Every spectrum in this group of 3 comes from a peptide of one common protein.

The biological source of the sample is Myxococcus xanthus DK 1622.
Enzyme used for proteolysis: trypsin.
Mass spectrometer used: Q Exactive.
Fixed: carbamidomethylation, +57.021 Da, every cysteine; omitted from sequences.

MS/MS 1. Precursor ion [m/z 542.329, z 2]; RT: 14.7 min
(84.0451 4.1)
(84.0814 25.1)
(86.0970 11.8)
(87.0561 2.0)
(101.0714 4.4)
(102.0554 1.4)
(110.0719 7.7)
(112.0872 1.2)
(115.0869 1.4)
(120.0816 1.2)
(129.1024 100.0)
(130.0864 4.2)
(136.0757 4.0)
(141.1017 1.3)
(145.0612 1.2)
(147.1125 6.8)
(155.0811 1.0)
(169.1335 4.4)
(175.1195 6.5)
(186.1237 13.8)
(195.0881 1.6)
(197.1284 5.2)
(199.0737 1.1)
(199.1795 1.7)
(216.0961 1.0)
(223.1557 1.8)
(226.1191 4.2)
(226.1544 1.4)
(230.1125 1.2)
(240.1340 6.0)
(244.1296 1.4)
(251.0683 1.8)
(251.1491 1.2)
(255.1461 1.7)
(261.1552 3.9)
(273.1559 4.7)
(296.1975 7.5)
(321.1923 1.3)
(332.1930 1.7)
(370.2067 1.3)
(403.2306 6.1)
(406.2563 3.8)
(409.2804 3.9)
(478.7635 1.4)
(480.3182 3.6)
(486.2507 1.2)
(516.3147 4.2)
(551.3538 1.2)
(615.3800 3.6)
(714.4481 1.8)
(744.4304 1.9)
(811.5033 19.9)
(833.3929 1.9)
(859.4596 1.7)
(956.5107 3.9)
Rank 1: SGKPVVLAANK
ID confidence: secure, 99%
Alternative assignments: none found
Fragment annotation: {"84.08": "immonium K-NH3", "86.10": "immonium L/I", "87.06": "immonium N", "129.10": "y(1)-H2O", "130.09": "y(1)-NH3", "145.06": "b(2)", "147.11": "y(1)", "244.13": "y(2)-NH3", "255.15": "b(3)-H2O", "261.16": "y(2)", "273.16": "b(3)", "296.20": "int. PVV", "332.19": "y(3)", "370.21": "b(4)", "403.23": "y(4)", "406.26": "y(8)^2+", "409.28": "int. PVVL", "480.32": "int. PVVLA", "516.31": "y(5)", "551.35": "int. PVVLAA", "615.38": "y(6)", "714.45": "y(7)", "811.50": "y(8)"}

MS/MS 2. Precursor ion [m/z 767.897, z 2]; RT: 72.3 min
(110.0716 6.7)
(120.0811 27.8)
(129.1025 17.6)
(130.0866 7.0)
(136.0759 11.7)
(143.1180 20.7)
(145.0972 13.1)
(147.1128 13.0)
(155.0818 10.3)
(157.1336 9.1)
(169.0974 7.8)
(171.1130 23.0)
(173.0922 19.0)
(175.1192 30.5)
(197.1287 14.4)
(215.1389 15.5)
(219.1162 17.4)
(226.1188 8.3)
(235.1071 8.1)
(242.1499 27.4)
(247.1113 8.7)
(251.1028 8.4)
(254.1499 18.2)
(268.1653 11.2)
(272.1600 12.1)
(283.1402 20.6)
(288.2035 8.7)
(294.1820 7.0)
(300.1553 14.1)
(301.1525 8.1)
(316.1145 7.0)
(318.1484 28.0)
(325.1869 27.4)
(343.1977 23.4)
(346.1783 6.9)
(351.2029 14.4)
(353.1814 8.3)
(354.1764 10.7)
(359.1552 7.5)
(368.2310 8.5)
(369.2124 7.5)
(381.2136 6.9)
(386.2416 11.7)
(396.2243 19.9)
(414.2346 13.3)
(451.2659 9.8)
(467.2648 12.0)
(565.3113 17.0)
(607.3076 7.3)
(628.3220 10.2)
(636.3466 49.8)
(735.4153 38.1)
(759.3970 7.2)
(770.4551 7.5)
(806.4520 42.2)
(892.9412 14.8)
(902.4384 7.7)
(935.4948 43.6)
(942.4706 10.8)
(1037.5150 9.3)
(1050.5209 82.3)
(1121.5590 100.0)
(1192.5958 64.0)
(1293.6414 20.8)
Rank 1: AGLTAADEAVANYLR
ID confidence: secure, 99%
Alternative assignments: none found
Fragment annotation: {"136.08": "immonium Y", "143.12": "int. GL-CO", "145.10": "int. TA-CO", "155.08": "int. TA-H2O", "171.11": "int. GL", "173.09": "int. TA", "175.12": "y(1)", "197.13": "int. LT-H2O", "215.14": "int. LT", "242.15": "b(3)", "254.15": "int. GLT-H2O", "272.16": "int. GLT", "288.20": "y(2)", "300.16": "int. EAV", "316.11": "int. ADE", "325.19": "b(4)-H2O", "343.20": "b(4)", "359.16": "int. TAAD", "386.24": "a(5)", "396.22": "b(5)-H2O", "414.23": "b(5)", "451.27": "y(3)", "467.26": "b(6)-H2O", "565.31": "y(4)", "636.35": "y(5)", "735.42": "y(6)", "806.45": "y(7)", "935.49": "y(8)", "1050.52": "y(9)", "1121.56": "y(10)", "1192.60": "y(11)", "1293.64": "y(12)"}

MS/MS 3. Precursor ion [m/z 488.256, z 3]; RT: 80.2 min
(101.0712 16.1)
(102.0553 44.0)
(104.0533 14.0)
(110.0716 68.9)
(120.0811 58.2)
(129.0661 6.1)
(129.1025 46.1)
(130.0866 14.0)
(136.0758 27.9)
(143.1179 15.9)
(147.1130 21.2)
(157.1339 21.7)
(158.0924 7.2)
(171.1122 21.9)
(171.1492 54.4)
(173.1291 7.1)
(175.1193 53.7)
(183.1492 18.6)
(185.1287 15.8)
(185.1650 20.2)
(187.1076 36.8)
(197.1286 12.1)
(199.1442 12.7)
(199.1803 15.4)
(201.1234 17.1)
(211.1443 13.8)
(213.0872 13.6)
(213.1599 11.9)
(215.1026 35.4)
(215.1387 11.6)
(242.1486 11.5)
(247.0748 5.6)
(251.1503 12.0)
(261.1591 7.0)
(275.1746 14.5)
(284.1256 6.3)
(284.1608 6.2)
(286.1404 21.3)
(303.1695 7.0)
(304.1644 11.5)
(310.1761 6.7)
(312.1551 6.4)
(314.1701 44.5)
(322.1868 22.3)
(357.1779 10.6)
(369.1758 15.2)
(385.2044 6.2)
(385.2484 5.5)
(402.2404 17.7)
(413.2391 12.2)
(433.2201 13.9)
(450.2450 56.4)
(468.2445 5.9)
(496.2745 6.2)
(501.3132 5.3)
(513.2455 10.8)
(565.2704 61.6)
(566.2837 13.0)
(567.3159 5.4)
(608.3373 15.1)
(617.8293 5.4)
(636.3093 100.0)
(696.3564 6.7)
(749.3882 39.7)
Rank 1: VVDVATELADQFR
ID confidence: secure, 99%
Alternative assignments: none found
Fragment annotation: {"101.07": "immonium Q", "102.06": "immonium E", "120.08": "immonium F", "143.12": "int. VA-CO", "157.13": "int. LA-CO", "158.09": "y(1)-NH3", "171.11": "int. VA", "171.15": "a(2)", "175.12": "y(1)", "185.13": "int. LA", "187.11": "int. VD-CO", "199.14": "b(2)", "215.10": "int. VD", "286.14": "int. DVA", "314.17": "b(3)", "322.19": "y(2)", "385.20": "int. VDVA", "413.24": "b(4)", "433.22": "y(3)-NH3", "450.25": "y(3)", "565.27": "y(4)", "567.32": "b(6)-H2O", "636.31": "y(5)", "696.36": "b(7)-H2O", "749.39": "y(6)"}

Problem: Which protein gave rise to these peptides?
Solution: GTPase Der (der, Q1D5X5).

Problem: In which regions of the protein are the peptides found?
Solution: AGLTAADEAVANYLR (94-108), SGKPVVLAANK (110-120), VVDVATELADQFR (346-358).

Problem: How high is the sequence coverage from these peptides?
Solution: Of the 459 residues in the protein, the peptides cover 39, or 8%.